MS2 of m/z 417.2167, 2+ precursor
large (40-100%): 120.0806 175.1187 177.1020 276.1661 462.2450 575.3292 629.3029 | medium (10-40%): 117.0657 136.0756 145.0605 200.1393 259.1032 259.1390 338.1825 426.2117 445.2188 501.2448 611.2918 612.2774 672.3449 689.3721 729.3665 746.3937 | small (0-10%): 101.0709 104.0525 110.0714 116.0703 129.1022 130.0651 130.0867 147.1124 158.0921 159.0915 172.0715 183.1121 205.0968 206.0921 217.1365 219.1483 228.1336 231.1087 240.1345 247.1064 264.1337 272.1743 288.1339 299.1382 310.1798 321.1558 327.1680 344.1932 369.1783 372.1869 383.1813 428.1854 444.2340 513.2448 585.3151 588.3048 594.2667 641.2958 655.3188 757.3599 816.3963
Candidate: SGNLWTR (0.99)
Modified residues: none
Formula: C36H56N12O11
Monoisotopic mass: 832.4192 Da
Share of listed intensity explained: 57%
Cleavages seen: 6 of 6
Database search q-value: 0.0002
Observed mass: 832.419 Da
Residues the ladder does not order: none
Fragment matches:
- 462.25: y3
- 276.17: y2
- 575.33: y4
- 175.12: y1
- 729.37: y6-NH3
- 689.37: y5
- 259.10: b3
- 145.06: b2
- 746.39: y6
- 117.07: a2
- 672.34: y5-NH3
- 200.14: internal NL-CO
- 259.14: y2-NH3
- 445.22: y3-NH3
- 159.09: W immonium
- 158.09: y1-NH3
- 172.07: internal GN
- 228.13: internal NL
- 344.19: a4
- 444.23: y3-H2O
- 372.19: b4
- 231.11: a3
- 288.13: internal WT

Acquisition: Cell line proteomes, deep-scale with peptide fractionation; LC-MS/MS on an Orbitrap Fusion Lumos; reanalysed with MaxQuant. Proteins were subjected to digestion with trypsin. Spectrometer: Orbitrap Fusion Lumos.